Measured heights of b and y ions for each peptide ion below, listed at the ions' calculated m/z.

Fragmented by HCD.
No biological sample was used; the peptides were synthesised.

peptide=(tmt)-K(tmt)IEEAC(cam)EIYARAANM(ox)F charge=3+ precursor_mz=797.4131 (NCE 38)
166.0863 100 y1
294.2177 190 b1++
313.1216 30 y2
350.7597 140 b2++
415.2810 490 b3++
479.8023 649 b4++
515.3209 250 b5++
587.4281 140 b1
595.3362 390 b6++
659.8575 999 b7++
700.5121 30 b2
716.3995 579 b8++
796.3770 30 y7
797.9312 220 b9++
829.5547 60 b3
833.4498 70 b10++
911.5003 30 b11++
947.0189 30 b12++
958.5974 100 b4
959.4404 40 y8
982.5374 20 b13++
1029.6345 60 b5
1039.5588 60 b14++
1189.6652 20 b6
1318.7078 60 b7

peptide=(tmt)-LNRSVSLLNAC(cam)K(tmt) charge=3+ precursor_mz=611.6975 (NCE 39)
268.6568 129 y2++
304.1754 32 y3++
307.2028 258 b3++
343.2543 161 b1
350.7188 193 b4++
376.2757 919 y1
400.2530 97 b5++
417.7389 48 y5++
443.7690 660 b6++
457.2972 64 b2
500.3111 741 b7++
536.3064 999 y2
556.8531 548 b8++
607.3435 919 y3
613.3983 81 b3
613.8746 886 b9++
649.3931 210 b10++
688.8977 16 y10++
700.4304 48 b4
721.3864 919 y4
729.4084 81 b11++
745.9192 81 y11++
799.4988 48 b5
834.4705 274 y5
886.5308 145 b6
947.5546 48 y6
999.6149 161 b7
1034.5865 81 y7
1112.6989 64 b8
1133.6550 32 y8
1220.6870 32 y9
1226.7418 81 b9
1297.7789 32 b10

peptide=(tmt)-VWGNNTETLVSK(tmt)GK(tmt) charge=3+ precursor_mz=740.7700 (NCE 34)
329.2386 999 b1
376.2757 210 y1
395.7812 110 y3++
433.2972 430 y2
439.2972 390 y4++
488.8314 260 y5++
515.3179 260 b2
545.3734 160 y6++
572.3394 90 b3
595.8973 390 y7++
660.4186 100 y8++
686.3823 120 b4
710.9424 150 y9++
767.9639 100 y10++
790.5551 120 y3
800.4252 160 b5
824.9854 110 y11++
853.4961 370 y12++
877.5871 480 y4
894.5065 170 b12++
901.4730 70 b6
923.0172 70 b13++
946.5357 719 y13++
976.6555 200 y5
1030.5155 110 b7
1131.5632 80 b8
1190.7872 40 y7

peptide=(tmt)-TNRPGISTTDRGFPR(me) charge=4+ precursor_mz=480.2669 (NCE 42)
143.5973 30 y2++
189.1346 350 y1
217.1315 10 y3++
286.1874 350 y2
301.1846 310 b3++
323.6928 999 y5++
331.2179 340 b1
349.7110 20 b4++
378.2217 140 b5++
381.2063 60 y6++
431.7301 60 y7++
433.2558 80 y3
434.7637 130 b6++
439.9019 20 y12+++
445.2608 320 b2
476.9301 50 b11+++
478.2798 200 b7++
482.2540 110 y8++
490.2773 490 y4
491.9355 50 y13+++
495.9372 70 b12+++
525.7700 559 y9++
528.8036 110 b8++
529.9498 40 y14+++
544.9600 40 b13+++
577.3110 50 b14+++
579.3275 70 b9++
582.3120 200 y10++
601.3619 80 b3
610.8228 519 y11++
636.8409 400 b10++
646.3784 40 y5
659.3491 629 y12++
755.4362 20 b5

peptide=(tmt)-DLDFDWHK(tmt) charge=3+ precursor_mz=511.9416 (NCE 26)
257.1710 569 y2++
345.1971 30 b1
350.2106 999 y3++
376.2757 500 y1
407.7241 40 y4++
481.2583 420 y5++
513.3347 370 y2
573.3082 370 b3
579.7745 130 b7++
595.3138 20 y7++
699.4139 30 y3
720.3766 50 b4
835.4035 899 b5
1021.4828 200 b6